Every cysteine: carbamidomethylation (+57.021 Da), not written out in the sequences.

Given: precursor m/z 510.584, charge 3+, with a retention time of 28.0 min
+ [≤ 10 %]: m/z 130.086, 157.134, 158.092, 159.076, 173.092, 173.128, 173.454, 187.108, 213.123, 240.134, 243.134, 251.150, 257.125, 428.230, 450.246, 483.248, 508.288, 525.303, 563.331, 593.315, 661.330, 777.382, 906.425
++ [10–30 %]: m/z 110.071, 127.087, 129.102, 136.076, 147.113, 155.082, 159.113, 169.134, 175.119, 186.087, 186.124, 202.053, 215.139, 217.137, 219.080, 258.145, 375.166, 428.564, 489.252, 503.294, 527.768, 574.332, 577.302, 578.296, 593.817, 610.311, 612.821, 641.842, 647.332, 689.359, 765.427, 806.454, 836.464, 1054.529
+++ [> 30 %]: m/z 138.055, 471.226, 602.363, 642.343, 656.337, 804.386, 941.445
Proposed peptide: AM(+15.99)SAVLHDDASQIR
Assignment confidence: 99%
PTMs: oxidation on M2 | Elemental formula: C62H104N20O23S | Explained intensity: 46% | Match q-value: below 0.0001 | Organism: Sulfurospirillum multivorans | Precursor neutral mass: 1528.730 Da | Order taken from the database: A1-M2, S11-I13
Fragment assignments: 110.071 imm. H, 155.082 b2-CH4SO, 158.092 y1-NH3, 175.119 y1, 219.080 b2, 240.134 internal SAV-H2O, 258.145 internal SAV, 471.226 y8²⁺, 489.252 p-CH4SO³⁺, 503.294 y4, 525.303 b6-CH4SO, 527.768 y9²⁺, 574.332 y5, 577.302 y10²⁺, 612.821 y11²⁺, 647.332 y12-H2O²⁺, 656.337 y12²⁺, 689.359 y6, 804.386 y7, 941.445 y8, 1054.529 y9
Another precursor seems to contribute: ANAYVNTLR (2+), giving 186.087 b2, 257.125 b3, 602.363 y5, 765.427 y6, 836.464 y7

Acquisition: The study's record names Sulfurospirillum multivorans and Sulfurospirillum cavolei NBRC 109482. Experimental condition: material: cells; extract: crude extract, short SDS gel cleanup. Digestion protease: trypsin. Which instrument and fragmentation? Orbitrap Fusion and HCD.